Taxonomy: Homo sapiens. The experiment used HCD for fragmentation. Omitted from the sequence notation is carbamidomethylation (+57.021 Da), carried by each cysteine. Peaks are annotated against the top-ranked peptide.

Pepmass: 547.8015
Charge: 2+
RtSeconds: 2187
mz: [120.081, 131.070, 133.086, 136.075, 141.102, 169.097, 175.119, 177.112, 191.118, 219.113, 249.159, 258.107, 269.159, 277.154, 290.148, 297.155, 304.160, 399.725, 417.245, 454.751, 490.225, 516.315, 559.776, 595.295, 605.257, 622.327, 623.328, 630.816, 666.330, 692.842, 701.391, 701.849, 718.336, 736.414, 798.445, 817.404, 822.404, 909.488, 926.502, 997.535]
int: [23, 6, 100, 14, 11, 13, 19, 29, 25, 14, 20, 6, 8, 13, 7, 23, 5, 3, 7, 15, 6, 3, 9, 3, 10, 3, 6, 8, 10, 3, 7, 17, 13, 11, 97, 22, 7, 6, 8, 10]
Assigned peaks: 175.119 is y1 +R, 304.160 is y2 +E, 417.245 is y3 +L, 516.315 is y4 +V, 701.391 is y6 +GQ, 798.445 is y7 +P, 399.725 is y7++, 926.502 is y8 +Q, 997.535 is y9 +A, 169.097 is b2 +PA, 297.155 is b3 +Q, 454.751 is y8-H2O++, 141.102 is a2, 269.159 is a3
Putative peptide: PAQPGQVLER (confidence 99%)
Chemical formula: C47H79N15O15; Precursor mass error: +0.4 ppm; Matched intensity: 37%; Bond coverage: 8 of 9; Taxon: Homo sapiens; Neutral mass: 1093.588 Da; Order not fixed by the main ion series: G5-Q6